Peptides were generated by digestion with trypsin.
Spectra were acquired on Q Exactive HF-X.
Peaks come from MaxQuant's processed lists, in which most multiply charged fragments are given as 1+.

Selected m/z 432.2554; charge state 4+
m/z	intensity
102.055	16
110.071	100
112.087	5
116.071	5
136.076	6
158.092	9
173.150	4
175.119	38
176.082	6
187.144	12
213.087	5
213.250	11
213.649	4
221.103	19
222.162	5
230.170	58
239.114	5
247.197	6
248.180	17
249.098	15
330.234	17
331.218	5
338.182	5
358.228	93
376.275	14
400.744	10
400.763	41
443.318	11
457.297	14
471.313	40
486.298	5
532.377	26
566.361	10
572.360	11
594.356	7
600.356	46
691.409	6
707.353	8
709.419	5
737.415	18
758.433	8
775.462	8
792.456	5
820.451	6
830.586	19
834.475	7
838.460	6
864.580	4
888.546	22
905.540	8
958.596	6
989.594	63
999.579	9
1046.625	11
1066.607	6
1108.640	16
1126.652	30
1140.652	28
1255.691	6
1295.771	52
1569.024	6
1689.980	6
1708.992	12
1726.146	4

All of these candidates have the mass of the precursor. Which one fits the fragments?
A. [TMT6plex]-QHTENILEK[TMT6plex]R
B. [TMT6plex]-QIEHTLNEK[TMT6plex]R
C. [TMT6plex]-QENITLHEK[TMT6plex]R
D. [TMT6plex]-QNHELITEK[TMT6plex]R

B; [TMT6plex]-QIEHTLNEK[TMT6plex]R. The matched b and y ions number 4 for A, 12 for B, 4 for C and 4 for D.

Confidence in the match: 99%
Peak labels: imm E 102.055, imm H 110.071, imm R-NH3 112.087, y1-NH3 158.092, y1 175.119, internal-HT-H2O 221.103, tag ion 230.170, internal-HT 239.114, a1 330.234, b1 358.228, a2 443.318, b2 471.313, y6-H2O^2 486.298, y2 532.377, a3 572.360, b3 600.356, a4 709.419, b4 737.415, y4-NH3 758.433, y4 775.462, b5-H2O 820.451, b5 838.460, y5 888.546, y6 989.594, y7-H2O 1108.640, y7 1126.652, y8 1255.691